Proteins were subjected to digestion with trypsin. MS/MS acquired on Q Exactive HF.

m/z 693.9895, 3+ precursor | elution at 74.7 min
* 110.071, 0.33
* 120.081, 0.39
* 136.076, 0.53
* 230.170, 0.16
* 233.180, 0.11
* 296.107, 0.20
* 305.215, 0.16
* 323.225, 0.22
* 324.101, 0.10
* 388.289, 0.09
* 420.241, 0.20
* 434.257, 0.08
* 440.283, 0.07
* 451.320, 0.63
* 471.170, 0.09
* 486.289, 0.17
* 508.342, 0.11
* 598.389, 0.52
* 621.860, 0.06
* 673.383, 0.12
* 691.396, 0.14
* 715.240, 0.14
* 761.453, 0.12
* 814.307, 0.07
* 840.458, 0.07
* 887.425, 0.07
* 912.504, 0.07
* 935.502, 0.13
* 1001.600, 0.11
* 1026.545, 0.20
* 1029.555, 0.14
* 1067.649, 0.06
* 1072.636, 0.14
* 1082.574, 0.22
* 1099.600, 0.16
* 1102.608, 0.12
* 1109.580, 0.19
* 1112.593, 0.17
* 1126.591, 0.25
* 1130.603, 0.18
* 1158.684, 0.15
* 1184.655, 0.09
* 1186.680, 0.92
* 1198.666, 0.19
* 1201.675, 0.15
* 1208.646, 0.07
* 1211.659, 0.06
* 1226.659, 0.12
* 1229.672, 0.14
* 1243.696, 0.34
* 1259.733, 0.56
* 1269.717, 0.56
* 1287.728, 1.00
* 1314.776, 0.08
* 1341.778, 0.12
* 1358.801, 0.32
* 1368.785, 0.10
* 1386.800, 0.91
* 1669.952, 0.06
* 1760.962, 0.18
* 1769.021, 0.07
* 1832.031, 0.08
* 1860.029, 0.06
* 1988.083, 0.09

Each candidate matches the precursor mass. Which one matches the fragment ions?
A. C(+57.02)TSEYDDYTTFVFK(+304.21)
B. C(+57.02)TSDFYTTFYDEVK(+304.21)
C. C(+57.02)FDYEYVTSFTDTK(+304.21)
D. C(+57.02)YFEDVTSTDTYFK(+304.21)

(D)
b and y ions matched in the spectrum: 2 for A, 1 for B, 2 for C and 7 for D.

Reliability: secure
What each peak is:
  451.32 y(1) +K(+304.21)
  598.39 y(2) +F
  761.45 y(3) +Y
  324.10 b(2) +C(+57.02)Y
  471.17 b(3) +F
  715.24 b(5) +ED
  814.31 b(6) +V
  296.11 a(2)
  120.08 imm F
  136.08 imm Y
  305.22 cleaved tag